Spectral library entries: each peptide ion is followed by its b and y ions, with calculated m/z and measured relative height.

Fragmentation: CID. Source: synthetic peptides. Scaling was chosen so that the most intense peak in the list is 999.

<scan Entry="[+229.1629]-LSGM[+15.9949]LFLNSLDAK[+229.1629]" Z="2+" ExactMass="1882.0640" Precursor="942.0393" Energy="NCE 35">
<mass>343.254 376.276 430.286 447.313 487.308 562.340 634.343 675.424 698.889 747.427 762.456 770.916 876.499 894.496 989.583 1007.580 1121.623 1136.651 1208.655 1249.735 1321.739 1396.771 1436.766 1453.792 1507.803 1540.824</mass>
<intensity>90 160 50 999 70 120 90 90 40 100 140 20 330 160 210 100 80 190 30 80 30 20 410 30 60 70</intensity>
<ion>"b1+" "y1+" "b2+" "y2+" "b3+" "y3+" "b4+" "y4+" "y10++" "b5+" "y5+" "y12++" "y6+" "b6+" "y7+" "b7+" "b8+" "y8+" "b9+" "y9+" "b10+" "y10+" "b11+" "y11+" "b12+" "y12+"</ion>
</scan>

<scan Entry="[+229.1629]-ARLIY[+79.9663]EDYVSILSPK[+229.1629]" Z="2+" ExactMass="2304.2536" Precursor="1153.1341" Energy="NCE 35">
<mass>376.276 457.308 473.328 486.818 560.361 570.393 667.323 673.445 683.477 716.857 760.373 786.529 811.899 816.915 868.441 873.561 916.974 924.984 926.506 965.500 972.629 1003.034 1055.549 1135.692 1170.576 1250.719 1333.639 1379.762 1432.708 1519.740 1622.792 1632.824 1735.876 1745.908 1832.940 1848.960 1929.992</mass>
<intensity>190 50 739 20 330 50 30 240 70 10 30 80 20 30 20 280 40 20 30 10 90 50 130 999 490 60 60 20 170 20 30 70 120 230 50 30 10</intensity>
<ion>"y1+" "b2+" "y2+" "y7++" "y3+" "b3+" "b8++" "y4+" "b4+" "b9++" "b10++" "y5+" "y11++" "b11++" "y12++" "y6+" "b13++" "y13++" "b5+" "b14++" "y7+" "y14++" "b6+" "y8+" "b7+" "y9+" "b8+" "y10+" "b9+" "b10+" "y11+" "b11+" "y12+" "b12+" "b13+" "y13+" "b14+"</ion>
</scan>

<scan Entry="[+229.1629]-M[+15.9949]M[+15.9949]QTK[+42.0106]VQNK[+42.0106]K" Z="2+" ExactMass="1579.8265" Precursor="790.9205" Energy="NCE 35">
<mass>317.218 377.206 414.751 431.261 462.230 465.274 511.764 524.241 529.304 559.320 602.821 632.815 652.300 658.388 717.868 753.347 828.494 923.453 929.541 1022.521 1057.600 1150.580 1204.635 1264.623 1434.728</mass>
<intensity>150 50 30 170 60 10 50 90 90 280 380 130 120 470 999 140 200 300 100 619 60 280 70 60 40</intensity>
<ion>"y2+" "b1+" "y6++" "y3+" "b5++" "y7++" "b6++" "b2+" "y8++" "y4+" "y9++" "b8++" "b3+" "y5+" "b9++" "b4+" "y6+" "b5+" "y7+" "b6+" "y8+" "b7+" "y9+" "b8+" "b9+"</ion>
</scan>

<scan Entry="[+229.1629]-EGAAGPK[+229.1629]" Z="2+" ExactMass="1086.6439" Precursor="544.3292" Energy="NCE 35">
<mass>301.197 359.213 376.276 416.234 473.328 487.271 558.308 601.387 615.330 672.424 712.383 729.446</mass>
<intensity>10 649 340 370 669 829 659 729 519 230 70 999</intensity>
<ion>"y4++" "b1+" "y1+" "b2+" "y2+" "b3+" "b4+" "y4+" "b5+" "y5+" "b6+" "y6+"</ion>
</scan>

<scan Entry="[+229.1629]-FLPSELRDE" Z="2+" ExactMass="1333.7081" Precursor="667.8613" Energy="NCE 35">
<mass>263.087 377.239 419.188 479.746 490.323 532.273 536.821 587.375 594.335 661.315 674.407 748.347 803.450 845.400 916.534 958.484</mass>
<intensity>30 400 20 10 629 999 280 40 669 50 50 40 999 719 130 320</intensity>
<ion>"y2+" "b1+" "y3+" "y8++" "b2+" "y4+" "b7++" "b3+" "b8++" "y5+" "b4+" "y6+" "b5+" "y7+" "b6+" "y8+"</ion>
</scan>

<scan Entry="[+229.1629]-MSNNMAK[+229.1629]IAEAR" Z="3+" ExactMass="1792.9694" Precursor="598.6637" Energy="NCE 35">
<mass>246.156 361.211 559.831 562.286 618.336 673.874 674.878 676.329 710.396 717.390 774.918 810.436</mass>
<intensity>333 30 61 61 212 61 212 91 212 121 999 212</intensity>
<ion>"y2+" "b1+" "y8++" "b3+" "b7++" "y10++" "b8++" "b4+" "b9++" "y11++" "b10++" "b11++"</ion>
</scan>